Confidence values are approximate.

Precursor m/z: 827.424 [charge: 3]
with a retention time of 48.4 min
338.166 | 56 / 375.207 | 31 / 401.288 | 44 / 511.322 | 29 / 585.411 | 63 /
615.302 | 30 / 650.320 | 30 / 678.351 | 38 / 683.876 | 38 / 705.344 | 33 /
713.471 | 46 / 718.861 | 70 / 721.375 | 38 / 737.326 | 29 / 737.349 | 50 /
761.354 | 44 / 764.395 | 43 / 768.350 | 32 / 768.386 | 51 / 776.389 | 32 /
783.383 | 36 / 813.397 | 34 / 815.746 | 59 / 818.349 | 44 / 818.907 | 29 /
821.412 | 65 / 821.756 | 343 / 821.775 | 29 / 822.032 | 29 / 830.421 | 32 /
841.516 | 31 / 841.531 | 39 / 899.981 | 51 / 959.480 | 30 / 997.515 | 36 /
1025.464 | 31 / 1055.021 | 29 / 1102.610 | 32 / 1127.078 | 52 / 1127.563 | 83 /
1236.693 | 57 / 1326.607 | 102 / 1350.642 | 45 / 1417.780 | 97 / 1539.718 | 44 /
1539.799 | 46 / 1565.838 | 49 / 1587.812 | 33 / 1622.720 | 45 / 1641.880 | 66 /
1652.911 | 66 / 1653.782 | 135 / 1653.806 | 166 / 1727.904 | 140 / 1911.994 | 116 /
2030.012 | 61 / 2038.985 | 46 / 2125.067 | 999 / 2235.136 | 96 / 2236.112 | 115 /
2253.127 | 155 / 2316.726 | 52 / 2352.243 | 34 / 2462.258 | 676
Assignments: 401.288 (y3 +IIR); 585.411 (y5 +LA); 713.471 (y6 +Q); 841.531 (y7 +Q); 1417.780 (y12); 1727.904 (y14 +YF); 899.981 (y15(2+) +A); 2125.067 (y18 +PDN); 2253.127 (y19 +Q); 1127.078 (y19(2+)); 2352.243 (y20 +V); 2235.136 (y19-18); 2236.112 (y19-17); 1622.720 (b14-17); 821.412 (precursor-18(3+)); 821.756 (precursor-17(3+))
Sequence: QVQPDNAYFGEKDFQQLAIIR (99%)
Mods: none | Chemical formula: C112H170N30O34 | Calculated mass: 2479.2496 Da | Share of listed intensity explained: 44% | Bond coverage: 10 of 20 | Protein: Pantothenate synthetase (panC, A0A3M7TJQ2) | Position in protein: 140-160 | Order not shown by the fragments: P4-N6, Y8-F9, G10-F14, L17-A18, I19-R21

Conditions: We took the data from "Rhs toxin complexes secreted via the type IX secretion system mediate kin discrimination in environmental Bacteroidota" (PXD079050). The sample was taken from Chryseobacterium nematophagum. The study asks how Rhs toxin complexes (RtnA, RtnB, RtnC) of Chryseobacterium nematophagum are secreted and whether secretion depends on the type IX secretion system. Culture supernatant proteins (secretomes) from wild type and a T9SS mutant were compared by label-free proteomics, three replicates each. Digestion protease: trypsin. Instrument of acquisition: timsTOF HT.